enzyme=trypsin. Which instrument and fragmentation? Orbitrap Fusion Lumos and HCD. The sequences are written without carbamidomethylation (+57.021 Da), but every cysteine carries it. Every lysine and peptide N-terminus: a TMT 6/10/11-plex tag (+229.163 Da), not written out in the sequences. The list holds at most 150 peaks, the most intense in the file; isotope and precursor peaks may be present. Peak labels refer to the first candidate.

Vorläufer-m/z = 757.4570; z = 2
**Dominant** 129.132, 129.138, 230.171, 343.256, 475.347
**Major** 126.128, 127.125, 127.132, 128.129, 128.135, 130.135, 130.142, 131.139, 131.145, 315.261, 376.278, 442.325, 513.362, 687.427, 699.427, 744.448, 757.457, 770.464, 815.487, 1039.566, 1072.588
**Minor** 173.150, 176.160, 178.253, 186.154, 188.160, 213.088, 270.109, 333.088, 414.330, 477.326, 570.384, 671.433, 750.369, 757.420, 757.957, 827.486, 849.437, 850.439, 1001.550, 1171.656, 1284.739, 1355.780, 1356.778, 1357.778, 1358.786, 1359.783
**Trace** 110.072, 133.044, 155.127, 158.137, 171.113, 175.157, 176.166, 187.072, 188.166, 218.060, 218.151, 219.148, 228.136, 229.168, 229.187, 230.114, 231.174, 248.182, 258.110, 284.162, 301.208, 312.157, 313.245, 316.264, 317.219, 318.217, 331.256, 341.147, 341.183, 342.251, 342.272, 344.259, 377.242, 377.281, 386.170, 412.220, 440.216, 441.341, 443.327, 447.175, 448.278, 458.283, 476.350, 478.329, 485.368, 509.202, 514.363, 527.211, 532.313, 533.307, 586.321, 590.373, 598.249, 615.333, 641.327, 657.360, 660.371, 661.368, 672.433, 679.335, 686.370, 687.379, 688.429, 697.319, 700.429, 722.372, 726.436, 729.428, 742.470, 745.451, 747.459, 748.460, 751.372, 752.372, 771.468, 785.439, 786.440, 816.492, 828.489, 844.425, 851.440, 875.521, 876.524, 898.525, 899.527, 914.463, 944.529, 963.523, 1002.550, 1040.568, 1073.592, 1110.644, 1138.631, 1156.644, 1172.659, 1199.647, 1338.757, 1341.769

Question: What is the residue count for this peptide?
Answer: Length: 11 residues.

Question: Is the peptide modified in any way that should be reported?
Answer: No, none to report.

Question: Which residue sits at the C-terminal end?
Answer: K, lysine.

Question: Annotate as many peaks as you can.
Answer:
  376.278 y1+ +K
  475.347 y2+ +V
  590.373 y3+ +D
  687.427 y4+ +P
  744.448 y5+ +G
  815.487 y6+ +A
  944.529 y7+ +E
  1001.550 y8+ +G
  1072.588 y9+ +A
  1171.656 y10+ +V
  343.256 b1+ +L
  442.325 b2+ +V
  513.362 b3+ +A
  570.384 b4+ +G
  699.427 b5+ +E
  770.464 b6+ +A
  827.486 b7+ +G
  1039.566 b9+ +PD
  1138.631 b10+ +V
  726.436 y5-H2O+
  315.261 a1+
  414.330 a2+
  485.368 a3+
  671.433 a5+
  742.470 a6+
  1110.644 a10+
  757.457 p++
  171.113 internal VA
  187.072 internal GE
  213.088 internal PD
  228.136 internal VAG
  258.110 internal AGE
  270.109 internal GPD
  312.157 internal PDV
  341.147 internal AGPD
  230.171 cleaved tag
  126.128 reporter ion
  127.125 reporter ion
  127.132 reporter ion
  128.129 reporter ion
  128.135 reporter ion
  129.132 reporter ion
  129.138 reporter ion
  130.135 reporter ion
  130.142 reporter ion
  131.139 reporter ion
  131.145 reporter ion
  231.174 cleaved tag isotope
  316.264 a1+ isotope
  344.259 b1+ isotope
  377.281 y1+ isotope
  443.327 b2+ isotope
  476.350 y2+ isotope
  514.363 b3+ isotope
  672.433 a5+ isotope
  688.429 y4+ isotope
  700.429 b5+ isotope
  745.451 y5+ isotope
  757.957 p++ isotope
  771.468 b6+ isotope
  816.492 y6+ isotope
  828.489 b7+ isotope
  1002.550 y8+ isotope
  1040.568 b9+ isotope
  1073.592 y9+ isotope
  1172.659 y10+ isotope

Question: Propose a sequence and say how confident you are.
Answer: LVAGEAGPDVK [99%]